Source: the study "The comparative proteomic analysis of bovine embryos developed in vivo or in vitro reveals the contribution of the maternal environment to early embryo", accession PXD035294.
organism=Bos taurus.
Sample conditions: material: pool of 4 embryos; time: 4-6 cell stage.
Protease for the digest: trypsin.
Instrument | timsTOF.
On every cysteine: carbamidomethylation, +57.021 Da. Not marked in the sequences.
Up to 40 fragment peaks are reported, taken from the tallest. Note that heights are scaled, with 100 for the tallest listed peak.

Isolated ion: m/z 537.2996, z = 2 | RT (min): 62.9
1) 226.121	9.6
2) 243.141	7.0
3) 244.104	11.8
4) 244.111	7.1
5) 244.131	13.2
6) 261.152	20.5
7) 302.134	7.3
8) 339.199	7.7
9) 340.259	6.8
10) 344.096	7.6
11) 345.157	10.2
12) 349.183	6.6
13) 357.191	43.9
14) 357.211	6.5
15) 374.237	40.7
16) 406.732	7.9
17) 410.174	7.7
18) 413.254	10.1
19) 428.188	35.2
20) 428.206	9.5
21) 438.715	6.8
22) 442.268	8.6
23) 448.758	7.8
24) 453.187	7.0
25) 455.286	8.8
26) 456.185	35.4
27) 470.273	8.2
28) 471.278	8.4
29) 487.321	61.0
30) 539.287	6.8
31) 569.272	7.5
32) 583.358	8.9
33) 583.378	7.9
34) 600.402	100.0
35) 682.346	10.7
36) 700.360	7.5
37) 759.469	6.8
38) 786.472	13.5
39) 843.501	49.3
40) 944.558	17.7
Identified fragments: y2-H2O at 243.14 | internal-GW at 244.10 | y2-NH3 at 244.13 | y2 at 261.15 | internal-LLL at 340.26 | internal-GWL at 357.19 | y3-NH3 at 357.21 | y3 at 374.24 | internal-WLL at 413.25 | b4-H2O at 456.19 | internal-GWLL at 470.27 | y4 at 487.32 | b5-H2O at 569.27 | y5-NH3 at 583.38 | y5 at 600.40 | b6-H2O at 682.35 | b6 at 700.36 | y6 at 786.47 | y7 at 843.50 | y8 at 944.56
Call: ETGWLLLNK (0.99)
PTMs: none | Precursor error: -6.6 ppm | Explained intensity: 72% | Source protein: Cadherin 3 (CDH3, A0AAA9T6Z9) | Organism: Bos taurus